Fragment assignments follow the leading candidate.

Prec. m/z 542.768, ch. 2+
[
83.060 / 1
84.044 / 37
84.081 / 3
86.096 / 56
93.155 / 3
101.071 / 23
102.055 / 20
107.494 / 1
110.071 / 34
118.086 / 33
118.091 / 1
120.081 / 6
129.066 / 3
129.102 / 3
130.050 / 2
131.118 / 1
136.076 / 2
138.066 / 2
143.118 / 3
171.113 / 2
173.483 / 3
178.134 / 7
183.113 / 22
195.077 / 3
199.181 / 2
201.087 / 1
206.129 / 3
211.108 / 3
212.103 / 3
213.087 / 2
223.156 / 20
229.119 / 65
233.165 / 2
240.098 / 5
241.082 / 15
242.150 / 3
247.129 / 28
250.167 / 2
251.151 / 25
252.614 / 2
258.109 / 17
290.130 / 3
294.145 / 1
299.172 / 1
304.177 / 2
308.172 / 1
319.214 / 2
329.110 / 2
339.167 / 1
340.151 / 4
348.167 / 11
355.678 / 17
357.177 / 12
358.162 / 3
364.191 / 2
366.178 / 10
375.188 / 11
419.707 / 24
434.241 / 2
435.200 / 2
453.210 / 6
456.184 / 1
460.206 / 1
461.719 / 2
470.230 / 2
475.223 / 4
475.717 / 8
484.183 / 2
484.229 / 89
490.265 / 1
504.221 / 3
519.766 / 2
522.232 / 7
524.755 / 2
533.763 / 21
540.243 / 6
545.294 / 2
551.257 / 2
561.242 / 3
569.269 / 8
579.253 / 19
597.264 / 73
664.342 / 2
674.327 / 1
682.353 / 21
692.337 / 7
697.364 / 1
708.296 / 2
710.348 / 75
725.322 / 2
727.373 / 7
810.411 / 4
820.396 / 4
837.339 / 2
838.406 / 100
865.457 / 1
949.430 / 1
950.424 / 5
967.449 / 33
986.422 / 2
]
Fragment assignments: Imm-E-H2O 84.044, Imm-L/I 86.096, Imm-Q 101.071, Imm-E 102.055, Imm-H 110.071, y1 118.086, int(GL-CO) 143.118, int(GL) 171.113, a2 223.156, y2-H2O 229.119, int(QE-H2O) 240.098, int(LQ) 242.150, y2 247.129, b2 251.151, int(QE) 258.109, b6-H2O²⁺ 290.130, int(GLQ) 299.172, b3-H2O 348.167, b7²⁺ 355.678, y3-H2O 357.177, y3-NH3 358.162, b3 366.178, y3 375.188, b8²⁺ 419.707, b4-H2O 435.200, b4 453.210, b9-H2O²⁺ 475.223, b9-NH3²⁺ 475.717, b9²⁺ 484.229, b5-H2O 522.232, precursor-H2O²⁺ 533.763, b5 540.243, y5 545.294, a6 569.269, b6-H2O 579.253, b6 597.264, a7 682.353, b7-H2O 692.337, b7 710.348, a8 810.411, b8-H2O 820.396, b8 838.406, b9-NH3 950.424, b9 967.449
Possible peptides:
1) HLDSSGLQEV (0.99)
Modified residues: none
Protein: M-phase inducer phosphatase 3 (CDC25C, P30307)
Protein positions: 98-107
Order not shown by the fragments: H1-L2

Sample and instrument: Sample from Homo sapiens. Sample conditions: run type: fraction series; strain: SK-N-MC expressing HLA-A*02:01; material: cells; health: Ewing sarcoma; treatment: interferon gamma; dose: 100 IU/mL; time: 24 h; extract: HLA class I peptides (bb7.2 immunoprecipitation); fraction: 4. Protease: none. Data were collected with HCD fragmentation on Orbitrap Fusion.